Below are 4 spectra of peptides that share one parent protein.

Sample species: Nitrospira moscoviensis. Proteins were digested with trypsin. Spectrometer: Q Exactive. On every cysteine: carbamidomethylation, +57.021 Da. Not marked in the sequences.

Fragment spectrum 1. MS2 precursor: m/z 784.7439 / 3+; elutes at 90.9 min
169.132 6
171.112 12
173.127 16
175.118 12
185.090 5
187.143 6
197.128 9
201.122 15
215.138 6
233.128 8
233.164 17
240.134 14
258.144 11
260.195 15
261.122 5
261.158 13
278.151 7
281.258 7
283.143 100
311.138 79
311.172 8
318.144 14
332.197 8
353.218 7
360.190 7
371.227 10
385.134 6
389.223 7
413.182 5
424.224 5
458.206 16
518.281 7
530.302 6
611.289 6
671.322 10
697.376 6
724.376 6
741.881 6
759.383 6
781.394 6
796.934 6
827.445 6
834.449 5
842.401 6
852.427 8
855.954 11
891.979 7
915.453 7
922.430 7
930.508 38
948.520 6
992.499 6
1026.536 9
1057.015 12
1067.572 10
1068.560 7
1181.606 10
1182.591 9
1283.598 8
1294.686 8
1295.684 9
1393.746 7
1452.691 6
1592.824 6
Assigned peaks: y2 (260.20) | y4 (518.28) | y8 (930.51) | y9 (1067.57) | y10 (1181.61) | y11 (1294.69) | y12 (1393.75) | y12++ (697.38) | y14++ (827.45) | y15++ (855.95) | b2 (311.14) | b3 (458.21) | y3-H2O (371.23) | b15-H2O++ (852.43) | a2 (283.14) | TI-CO internal (187.14) | TI-H2O internal (197.13) | TI internal (215.14) | PY-CO internal (233.13) | FL-CO internal (233.16) | PY internal (261.12) | FL internal (261.16) | GPY internal (318.14) | FLA internal (332.20) | PYV internal (360.19) | YFL internal (424.22) | PTTIEE internal (671.32) | PYVLNH internal (724.38) | y11 isotope (1295.68)
Matches:
* FYFLAGPYVLNHPTTIEEIK | near certain

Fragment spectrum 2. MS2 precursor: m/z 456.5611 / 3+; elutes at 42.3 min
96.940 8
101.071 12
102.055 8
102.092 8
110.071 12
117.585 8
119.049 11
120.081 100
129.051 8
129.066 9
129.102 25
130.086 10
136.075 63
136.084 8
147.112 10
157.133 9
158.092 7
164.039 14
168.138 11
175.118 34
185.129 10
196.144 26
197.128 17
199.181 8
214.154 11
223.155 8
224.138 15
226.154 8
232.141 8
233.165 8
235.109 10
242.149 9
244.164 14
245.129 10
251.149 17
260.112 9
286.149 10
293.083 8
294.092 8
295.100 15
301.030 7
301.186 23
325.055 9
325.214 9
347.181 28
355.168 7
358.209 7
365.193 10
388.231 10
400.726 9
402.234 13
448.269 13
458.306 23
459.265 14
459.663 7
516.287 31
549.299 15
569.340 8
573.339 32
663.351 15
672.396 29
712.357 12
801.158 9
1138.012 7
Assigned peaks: y1 (147.11) | y2 (244.16) | y3 (301.19) | y4 (402.23) | y5 (549.30) | y6 (712.36) | b2 (251.15) | b3 (365.19) | y1-H2O (129.10) | y1-NH3 (130.09) | y2-H2O (226.15) | b3-H2O (347.18) | a2 (223.16) | Q immonium (101.07) | H immonium (110.07) | F immonium (120.08) | Y immonium (136.08)
Matches:
* HINYQYFTGPK | near certain

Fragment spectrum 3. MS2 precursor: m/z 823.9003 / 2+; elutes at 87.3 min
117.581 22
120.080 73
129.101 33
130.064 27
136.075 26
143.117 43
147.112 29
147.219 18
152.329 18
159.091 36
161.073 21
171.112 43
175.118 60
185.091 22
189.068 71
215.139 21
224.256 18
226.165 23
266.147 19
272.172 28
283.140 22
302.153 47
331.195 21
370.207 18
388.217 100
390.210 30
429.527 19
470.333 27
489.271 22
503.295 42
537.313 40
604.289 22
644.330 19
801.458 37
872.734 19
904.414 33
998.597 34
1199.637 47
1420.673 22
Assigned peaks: y1 (147.11) | y4 (388.22) | y5 (489.27) | y6 (604.29) | y9 (904.41) | b2 (189.07) | b3 (302.15) | b6 (644.33) | y1-H2O (129.10) | y4-H2O (370.21) | a2 (161.07) | W immonium (159.09)
Matches:
* GMLVGWVGGWDTPSGK | near certain
Probably mixed in: AVAGFGNNLANILTGGR, 2+, precursor 822.94. Ions: b2 (171.11) | y1 (175.12) | y4 (390.21) | y5 (503.30) | y8 (801.46) | y12 (1199.64)

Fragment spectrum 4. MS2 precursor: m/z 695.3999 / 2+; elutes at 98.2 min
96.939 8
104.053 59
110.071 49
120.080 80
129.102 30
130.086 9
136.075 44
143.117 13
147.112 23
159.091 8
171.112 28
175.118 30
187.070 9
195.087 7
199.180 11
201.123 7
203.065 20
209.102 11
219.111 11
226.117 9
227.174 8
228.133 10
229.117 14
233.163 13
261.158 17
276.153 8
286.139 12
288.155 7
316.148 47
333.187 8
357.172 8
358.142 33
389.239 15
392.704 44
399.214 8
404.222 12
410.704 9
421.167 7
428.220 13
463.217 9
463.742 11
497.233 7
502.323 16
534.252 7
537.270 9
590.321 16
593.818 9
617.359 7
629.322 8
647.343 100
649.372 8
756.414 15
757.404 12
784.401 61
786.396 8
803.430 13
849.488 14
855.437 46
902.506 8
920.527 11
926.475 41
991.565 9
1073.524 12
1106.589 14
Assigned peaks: y1 (147.11) | y2 (276.15) | y3 (389.24) | y4 (502.32) | y7 (849.49) | y8 (920.53) | y9 (991.57) | y10 (1106.59) | b2 (171.11) | b4 (399.21) | y1-H2O (129.10) | y1-NH3 (130.09) | a2 (143.12) | F immonium (120.08)
Matches:
* IGLDAASLFLLEK | near certain

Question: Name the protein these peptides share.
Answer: Glycosyltransferase 2-like domain-containing protein (NITMOv2_3499, A0A0K2GG19).

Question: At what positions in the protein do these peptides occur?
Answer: HINYQYFTGPK (63-73), IGLDAASLFLLEK (74-86), FYFLAGPYVLNHPTTIEEIK (203-222), GMLVGWVGGWDTPSGK (273-288).

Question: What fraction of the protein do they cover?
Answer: 60 of 338 residues, which is 18%.